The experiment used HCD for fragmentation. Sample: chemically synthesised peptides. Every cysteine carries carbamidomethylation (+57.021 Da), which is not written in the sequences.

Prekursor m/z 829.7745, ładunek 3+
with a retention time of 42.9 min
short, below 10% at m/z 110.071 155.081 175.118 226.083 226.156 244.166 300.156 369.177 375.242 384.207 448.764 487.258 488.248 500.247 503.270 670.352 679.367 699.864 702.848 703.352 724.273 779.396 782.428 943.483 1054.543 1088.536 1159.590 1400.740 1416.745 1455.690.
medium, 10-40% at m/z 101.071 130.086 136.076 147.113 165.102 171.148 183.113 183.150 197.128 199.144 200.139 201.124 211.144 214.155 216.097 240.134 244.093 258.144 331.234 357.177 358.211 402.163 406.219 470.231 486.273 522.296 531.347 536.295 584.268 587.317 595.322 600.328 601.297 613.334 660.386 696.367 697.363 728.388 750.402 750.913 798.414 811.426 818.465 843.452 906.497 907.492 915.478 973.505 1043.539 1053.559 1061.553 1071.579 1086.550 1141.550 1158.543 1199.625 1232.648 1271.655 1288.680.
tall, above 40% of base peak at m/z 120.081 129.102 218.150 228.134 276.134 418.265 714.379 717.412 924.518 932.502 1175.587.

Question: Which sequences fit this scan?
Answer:
* INEKQTPLFQLNENTGEISIAK | very high, 99%

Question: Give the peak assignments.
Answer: 101.071 is Q immonium, 120.081 is F immonium, 129.102 is y(1)-H2O, 130.086 is y(1)-NH3, 147.113 is y(1), 183.150 is internal PL-CO, 200.139 is a(2), 201.124 is y(2)-NH3, 211.144 is internal PL, 216.097 is internal NT, 218.150 is y(2), 226.083 is internal NE-H2O, 228.134 is b(2), 240.134 is internal EK-H2O, 244.093 is internal NE, 258.144 is internal EK, 276.134 is internal FQ, 300.156 is internal GEI, 331.234 is y(3), 357.177 is b(3), 358.211 is internal KQT, 402.163 is internal ENTG, 406.219 is b(7)++, 418.265 is y(4), 486.273 is internal PLFQ, 500.247 is internal NEKQ, 531.347 is y(5), 536.295 is b(9)++, 595.322 is b(5)-H2O, 600.328 is b(10)++, 613.334 is b(5), 660.386 is y(6), 696.367 is b(6)-H2O, 697.363 is b(6)-NH3, 699.864 is y(13)-H2O++, 714.379 is b(6), 717.412 is y(7), 811.426 is b(7), 818.465 is y(8), 906.497 is b(8)-H2O, 907.492 is b(8)-NH3, 915.478 is y(9)-NH3, 924.518 is b(8), 932.502 is y(9), 1043.539 is y(10)-H2O, 1053.559 is b(9)-H2O, 1054.543 is b(9)-NH3, 1061.553 is y(10), 1071.579 is b(9), 1158.543 is y(11)-NH3, 1175.587 is y(11), 1199.625 is b(10), 1271.655 is y(12)-NH3, 1288.680 is y(12), 1416.745 is y(13)

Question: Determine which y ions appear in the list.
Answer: y1, y2, y3, y4, y5, y6, y7, y8, y9, y10, y11, y12 and y13.

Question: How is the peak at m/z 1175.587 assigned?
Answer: For m/z 1175.587, the assignment is y(11): the last 11 residues (NENTGEISIAK), charge 1+.